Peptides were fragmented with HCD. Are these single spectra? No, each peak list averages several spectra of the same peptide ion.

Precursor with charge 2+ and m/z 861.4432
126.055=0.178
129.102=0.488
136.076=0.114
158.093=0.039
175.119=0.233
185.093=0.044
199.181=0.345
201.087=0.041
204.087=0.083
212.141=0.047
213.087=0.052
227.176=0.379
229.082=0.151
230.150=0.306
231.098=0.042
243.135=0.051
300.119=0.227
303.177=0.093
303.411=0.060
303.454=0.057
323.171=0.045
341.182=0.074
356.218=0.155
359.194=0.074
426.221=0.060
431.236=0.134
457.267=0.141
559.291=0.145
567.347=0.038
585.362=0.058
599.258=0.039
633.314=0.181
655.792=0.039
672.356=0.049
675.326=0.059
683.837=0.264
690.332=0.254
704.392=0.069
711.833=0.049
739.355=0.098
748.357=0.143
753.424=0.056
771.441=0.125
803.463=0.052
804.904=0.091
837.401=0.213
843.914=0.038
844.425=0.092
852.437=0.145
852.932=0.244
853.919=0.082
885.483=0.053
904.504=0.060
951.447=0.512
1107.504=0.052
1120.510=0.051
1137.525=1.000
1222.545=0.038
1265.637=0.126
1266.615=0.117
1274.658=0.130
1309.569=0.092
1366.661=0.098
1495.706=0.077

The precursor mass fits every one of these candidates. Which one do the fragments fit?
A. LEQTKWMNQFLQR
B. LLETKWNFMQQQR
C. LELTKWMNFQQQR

B, which is LLETKWNFMQQQR. In terms of matched b and y ions, the counts are 4 for A, 21 for B and 16 for C.

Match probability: 99%
Ions assigned:
y1-NH3: 158.093
y1: 175.119
a2: 199.181
internal TK-H2O: 212.141
internal ET-H2O: 213.087
b2: 227.176
internal TK: 230.150
internal ET: 231.098
internal LE: 243.135
y2: 303.177
internal ETK-H2O: 341.182
b3: 356.218
internal ETK: 359.194
y3: 431.236
b4: 457.267
y4: 559.291
b5-H2O: 567.347
b5: 585.362
y9 2+: 633.314
y10-NH3 2+: 675.326
y10 2+: 683.837
y5: 690.332
y11-H2O 2+: 739.355
y11 2+: 748.357
b6-H2O: 753.424
b6: 771.441
y12 2+: 804.904
y6: 837.401
p-H2O 2+: 852.437
p-NH3 2+: 852.932
b7: 885.483
y7: 951.447
y8-NH3: 1120.510
y8: 1137.525
y9: 1265.637
y10: 1366.661
y11: 1495.706